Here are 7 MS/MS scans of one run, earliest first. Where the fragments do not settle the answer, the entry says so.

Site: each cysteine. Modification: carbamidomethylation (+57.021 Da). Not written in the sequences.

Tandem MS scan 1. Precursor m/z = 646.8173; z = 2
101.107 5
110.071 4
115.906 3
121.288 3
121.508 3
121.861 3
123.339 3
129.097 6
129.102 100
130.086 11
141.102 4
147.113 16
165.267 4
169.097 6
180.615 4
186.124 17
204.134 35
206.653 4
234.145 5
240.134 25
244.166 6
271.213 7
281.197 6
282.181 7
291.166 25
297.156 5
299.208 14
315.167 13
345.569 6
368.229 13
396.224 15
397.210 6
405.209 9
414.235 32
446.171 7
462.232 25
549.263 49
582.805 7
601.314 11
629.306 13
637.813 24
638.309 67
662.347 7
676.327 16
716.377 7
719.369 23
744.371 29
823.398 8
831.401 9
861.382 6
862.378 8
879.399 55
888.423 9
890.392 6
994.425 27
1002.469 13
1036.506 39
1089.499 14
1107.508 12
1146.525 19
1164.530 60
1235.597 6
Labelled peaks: 147.113 y1+ +K | 204.134 y2+ +G | 291.166 y3+ +S | 405.209 y4+ +N | 462.232 y5+ +G | 549.263 y6+ +S | 662.347 y7+ +I | 719.369 y8+ +G | 879.399 y9+ +C | 994.425 y10+ +D | 1107.508 y11+ +L | 1164.530 y12+ +G | 186.124 b2+ +KG | 299.208 b3+ +L | 414.235 b4+ +D | 744.371 b7+ +CGI | 831.401 b8+ +S | 888.423 b9+ +G | 1002.469 b10+ +N | 1089.499 b11+ +S | 1146.525 b12+ +G | 129.102 y1-H2O+ | 130.086 y1-NH3+ | 861.382 y9-H2O+ | 862.378 y9-NH3+ | 169.097 b2-NH3+ | 281.197 b3-H2O+ | 282.181 b3-NH3+ | 396.224 b4-H2O+ | 397.210 b4-NH3+ | 101.107 a1+ | 271.213 a3+ | 716.377 a7+ | 637.813 precursor-H2O++ | 638.309 precursor-NH3++ | 315.167 int(GISG) | 446.171 int(GLDC)
Match: KGLDCGISGNSGK
Match probability: 99%
Next best: none close
Theoretical neutral mass: 1291.6190 Da; Explained intensity: 79%; Precursor neutral mass: 1291.620 Da; Residues whose order the peaks leave open: none

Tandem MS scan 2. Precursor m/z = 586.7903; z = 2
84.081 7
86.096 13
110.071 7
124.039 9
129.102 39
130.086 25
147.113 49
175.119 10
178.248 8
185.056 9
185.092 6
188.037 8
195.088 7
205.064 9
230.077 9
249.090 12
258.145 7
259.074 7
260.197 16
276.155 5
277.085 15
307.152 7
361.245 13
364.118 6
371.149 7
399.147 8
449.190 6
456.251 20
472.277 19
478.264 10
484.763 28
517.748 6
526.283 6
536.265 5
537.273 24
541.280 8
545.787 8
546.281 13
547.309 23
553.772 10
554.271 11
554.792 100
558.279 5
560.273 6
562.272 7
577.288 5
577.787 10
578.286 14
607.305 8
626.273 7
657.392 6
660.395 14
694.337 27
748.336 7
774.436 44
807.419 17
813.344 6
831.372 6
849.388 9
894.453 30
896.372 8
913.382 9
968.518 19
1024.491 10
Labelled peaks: 147.113 y1+ +K | 260.197 y2+ +L | 361.245 y3+ +T | 547.309 y5+ +GE | 660.395 y6+ +L | 774.436 y7+ +N | 456.251 y8++ +H | 968.518 y9+ +G | 484.763 y9++ | 558.279 y10++ +M(ox) | 205.064 b2+ +GM(ox) | 399.147 b4+ +GH | 626.273 b6+ +NL | 913.382 b9+ +GET | 129.102 y1-H2O+ | 130.086 y1-NH3+ | 472.277 y4-H2O+ | 526.283 y10-CH4SO++ | 449.190 b5-CH4SO+ | 562.272 b6-CH4SO+ | 748.336 b8-CH4SO+ | 849.388 b9-CH4SO+ | 371.149 a4+ | 554.792 precursor-CH4SO++ | 577.787 precursor-H2O++ | 195.088 int(GH) | 84.081 imm(K-NH3) | 86.096 imm(L/I) | 110.071 imm(H) | 578.286 precursor-H2O++ M+1
Match: GM(ox)GHNLGETLK
Match probability: 99%
Next best: none close
Theoretical neutral mass: 1171.5656 Da; Explained intensity: 62%; Precursor neutral mass: 1171.566 Da; Residues whose order the peaks leave open: G7-E8

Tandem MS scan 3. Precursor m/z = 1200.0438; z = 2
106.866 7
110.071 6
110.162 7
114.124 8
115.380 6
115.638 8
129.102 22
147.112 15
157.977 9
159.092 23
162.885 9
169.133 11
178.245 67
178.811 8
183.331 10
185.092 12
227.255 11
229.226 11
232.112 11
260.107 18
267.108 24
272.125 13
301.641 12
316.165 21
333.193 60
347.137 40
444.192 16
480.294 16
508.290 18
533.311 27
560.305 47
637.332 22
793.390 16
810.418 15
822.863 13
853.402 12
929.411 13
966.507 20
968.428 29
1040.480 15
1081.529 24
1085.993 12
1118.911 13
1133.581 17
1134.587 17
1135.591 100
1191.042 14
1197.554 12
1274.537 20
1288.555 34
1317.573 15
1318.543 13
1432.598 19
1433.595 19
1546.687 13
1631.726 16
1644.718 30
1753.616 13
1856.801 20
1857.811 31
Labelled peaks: 147.112 y1+ +K | 333.193 y2+ +W | 533.311 y4+ +SI | 810.418 y6+ +NY | 966.507 y8+ +GV | 1081.529 y9+ +N(deam) | 508.290 b4+ | 637.332 b5+ +E | 853.402 b7+ +SE | 968.428 b8+ +D | 1317.573 b11+ +AYD | 1432.598 b12+ +N(deam) | 129.102 y1-H2O+ | 316.165 y2-NH3+ | 793.390 y6-NH3+ | 480.294 a4+ | 1191.042 precursor-NH3++ | 272.125 int(N(deam)GV) | 110.071 imm(H) | 159.092 imm(W) | 1433.595 b12+ M+1
Match: LKEHESEDAYDN(deam)GVNYSIWK at M+1
Match probability: 90%
Next best: none close
Theoretical neutral mass: 2397.0761 Da; Explained intensity: 36%; Precursor neutral mass: 2398.073 Da (M+1 peak); Residues whose order the peaks leave open: L1-H4, S6-E7, A9-D11, G13-V14, N15-Y16, S17-I18

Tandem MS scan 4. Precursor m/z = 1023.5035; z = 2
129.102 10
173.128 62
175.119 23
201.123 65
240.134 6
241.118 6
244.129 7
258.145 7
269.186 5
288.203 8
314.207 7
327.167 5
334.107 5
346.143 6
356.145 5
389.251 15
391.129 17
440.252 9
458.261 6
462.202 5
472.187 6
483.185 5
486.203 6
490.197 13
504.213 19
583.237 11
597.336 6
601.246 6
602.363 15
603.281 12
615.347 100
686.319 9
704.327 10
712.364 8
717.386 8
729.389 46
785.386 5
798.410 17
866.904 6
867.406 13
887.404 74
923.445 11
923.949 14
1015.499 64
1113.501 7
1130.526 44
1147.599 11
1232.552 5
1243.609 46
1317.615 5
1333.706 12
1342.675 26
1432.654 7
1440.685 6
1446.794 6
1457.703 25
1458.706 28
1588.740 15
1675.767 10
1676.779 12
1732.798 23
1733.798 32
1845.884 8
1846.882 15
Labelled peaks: 175.119 y1+ +R | 288.203 y2+ +L | 389.251 y3+ +T | 615.347 y5+ +PE | 729.389 y6+ +N | 1588.740 y13+ | 1675.767 y14+ +S | 1732.798 y15+ +G | 866.904 y15++ | 1845.884 y16+ +I | 923.445 y16++ | 201.123 b2+ +TV | 314.207 b3+ +I | 458.261 b5+ +GS | 1317.615 b12+ | 597.336 y5-H2O+ | 712.364 y6-NH3+ | 440.252 b5-H2O+ | 173.128 a2+ | 240.134 int(IGS-H2O) | 258.145 int(IGS) | 923.949 y16++ M+1 | 1676.779 y14+ M+1 | 1733.798 y15+ M+1 | 1846.882 y16+ M+1
Match: TVIGSM(ox)D(-h2o)VIDKCNPETLR
Match probability: 45%
Next best: TVIGSM(ox)DVID(-h2o)KCNPETLR (confidence 45%)
Positional isomers that this scan does not fully resolve.
Precursor neutral mass: 2044.992 Da

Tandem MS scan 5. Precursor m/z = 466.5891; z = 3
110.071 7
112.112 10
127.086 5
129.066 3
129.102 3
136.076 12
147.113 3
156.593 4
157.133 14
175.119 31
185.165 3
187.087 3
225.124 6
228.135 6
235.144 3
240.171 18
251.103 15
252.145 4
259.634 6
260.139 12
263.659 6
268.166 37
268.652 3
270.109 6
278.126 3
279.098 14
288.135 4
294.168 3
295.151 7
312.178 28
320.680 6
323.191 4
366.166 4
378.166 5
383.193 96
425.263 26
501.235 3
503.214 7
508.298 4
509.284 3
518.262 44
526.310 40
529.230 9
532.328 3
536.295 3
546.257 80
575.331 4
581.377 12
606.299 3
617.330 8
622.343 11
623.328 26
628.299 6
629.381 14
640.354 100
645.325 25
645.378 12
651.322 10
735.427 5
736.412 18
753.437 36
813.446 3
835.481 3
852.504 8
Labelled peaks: 175.119 y1+ +R | 312.178 y2+ +H | 156.593 y2++ | 425.263 y3+ +L | 526.310 y4+ +T | 263.659 y4++ | 640.354 y5+ +N | 320.680 y5++ | 753.437 y6+ +I | 852.504 y7+ +V | 268.166 b2+ +(+26)-IQ | 383.193 b3+ +D | 546.257 b4+ +Y | 645.325 b5+ +V | 294.168 y2-H2O+ | 295.151 y2-NH3+ | 508.298 y4-H2O+ | 509.284 y4-NH3+ | 622.343 y5-H2O+ | 623.328 y5-NH3+ | 735.427 y6-H2O+ | 736.412 y6-NH3+ | 835.481 y7-NH3+ | 366.166 b3-NH3+ | 529.230 b4-NH3+ | 628.299 b5-NH3+ | 112.112 a1+ | 240.171 a2+ | 518.262 a4+ | 617.330 a5+ | 228.135 int(IN) | 251.103 int(DY-CO) | 279.098 int(DY) | 378.166 int(DYV) | 110.071 imm(H) | 136.076 imm(Y)
Match: (+26)-IQDYVINTLHR
Match probability: 90%
Next best: none close
Theoretical neutral mass: 1396.7463 Da; Explained intensity: 83%; Precursor neutral mass: 1396.745 Da; Residues whose order the peaks leave open: I1-Q2

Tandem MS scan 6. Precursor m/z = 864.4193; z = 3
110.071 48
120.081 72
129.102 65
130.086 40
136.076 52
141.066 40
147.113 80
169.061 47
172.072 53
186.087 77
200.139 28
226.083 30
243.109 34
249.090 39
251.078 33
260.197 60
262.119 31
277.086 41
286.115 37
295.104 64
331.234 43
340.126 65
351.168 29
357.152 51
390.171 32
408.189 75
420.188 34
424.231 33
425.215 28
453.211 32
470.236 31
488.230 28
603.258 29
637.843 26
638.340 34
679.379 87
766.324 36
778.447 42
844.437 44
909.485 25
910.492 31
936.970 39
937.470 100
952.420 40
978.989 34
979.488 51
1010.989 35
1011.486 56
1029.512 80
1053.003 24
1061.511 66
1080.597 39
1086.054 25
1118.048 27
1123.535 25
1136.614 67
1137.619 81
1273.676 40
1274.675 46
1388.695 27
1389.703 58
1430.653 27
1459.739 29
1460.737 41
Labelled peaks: 147.113 y1+ +K | 260.197 y2+ +L | 331.234 y3+ +A | 679.379 y6+ +SFN | 778.447 y7+ +V | 909.485 y8+ +M | 1136.614 y11+ +GGL | 1273.676 y12+ +H | 1388.695 y13+ +D | 1459.739 y14+ +A | 936.970 y18++ | 186.087 b2+ +AN | 243.109 b3+ +G | 357.152 b4+ +N | 470.236 b5+ +L | 129.102 y1-H2O+ | 130.086 y1-NH3+ | 169.061 b2-NH3+ | 226.083 b3-NH3+ | 340.126 b4-NH3+ | 453.211 b5-NH3+ | 286.115 int(NGN) | 420.188 int(SFNA) | 110.071 imm(H) | 120.081 imm(F) | 910.492 y8+ M+1 | 937.470 y18++ M+1 | 1137.619 y11+ M+1 | 1274.675 y12+ M+1 | 1389.703 y13+ M+1 | 1460.737 y14+ M+1
Match: ANGNLTM(ox)GENLADHGGLMVSFNALK at M+1
Match probability: 70%
Next best: ANGNLTM(ox)GEN(deam)LADHGGLMVSFNALK (confidence 25%)
Deamidation and a 13C precursor both add about 1 Da.
Precursor neutral mass: 2590.236 Da (M+1 peak)

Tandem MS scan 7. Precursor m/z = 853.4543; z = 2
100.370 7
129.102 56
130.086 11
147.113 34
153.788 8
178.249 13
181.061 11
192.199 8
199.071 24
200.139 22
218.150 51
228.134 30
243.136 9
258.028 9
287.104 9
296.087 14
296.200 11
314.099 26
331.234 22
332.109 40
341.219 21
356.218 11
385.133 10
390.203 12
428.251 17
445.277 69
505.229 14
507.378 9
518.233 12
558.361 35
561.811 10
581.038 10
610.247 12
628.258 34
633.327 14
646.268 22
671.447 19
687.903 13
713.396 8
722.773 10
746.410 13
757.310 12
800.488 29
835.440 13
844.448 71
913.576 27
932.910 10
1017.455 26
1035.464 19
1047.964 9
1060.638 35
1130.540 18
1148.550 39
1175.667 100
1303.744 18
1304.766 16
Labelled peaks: 147.113 y1+ +K | 218.150 y2+ +A | 331.234 y3+ +L | 445.277 y4+ +N | 558.361 y5+ +I | 671.447 y6+ +I | 800.488 y7+ +E | 913.576 y8+ +L | 1060.638 y9+ +F | 1175.667 y10+ +D | 687.903 y12++ +AK | 332.109 b3+ +(ac)-SSD | 646.268 b6+ +AKD | 1035.464 b9+ +FLE | 518.233 b9++ | 1148.550 b10+ +I | 129.102 y1-H2O+ | 130.086 y1-NH3+ | 200.139 y2-H2O+ | 428.251 y4-NH3+ | 199.071 b2-H2O+ | 314.099 b3-H2O+ | 385.133 b4-H2O+ | 628.258 b6-H2O+ | 1017.455 b9-H2O+ | 1130.540 b10-H2O+ | 844.448 precursor-H2O++ | 228.134 int(IN) | 243.136 int(LE) | 341.219 int(IIN) | 356.218 int(LEI) | 390.203 int(FLE) | 505.229 int(DFLE)
Match: (ac)-SSDAKDFLEIINLAK
Match probability: 90%
Next best: none close
Theoretical neutral mass: 1704.8934 Da; Explained intensity: 79%; Precursor neutral mass: 1704.894 Da; Residues whose order the peaks leave open: S1-D3, A4-K5

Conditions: The sample was prepared from Prevotella intermedia ATCC 25611 = DSM 20706. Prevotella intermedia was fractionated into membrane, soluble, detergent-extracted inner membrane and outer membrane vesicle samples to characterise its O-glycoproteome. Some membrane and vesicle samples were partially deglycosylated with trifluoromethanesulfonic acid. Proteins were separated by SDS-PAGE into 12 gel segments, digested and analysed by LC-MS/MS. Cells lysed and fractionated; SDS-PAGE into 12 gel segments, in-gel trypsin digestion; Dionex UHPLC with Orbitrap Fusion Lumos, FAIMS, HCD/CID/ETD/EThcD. Recorded for this sample: strain: ATCC 25611. Protein cleavage by trypsin. Mass spectrometer used: Orbitrap Fusion Lumos.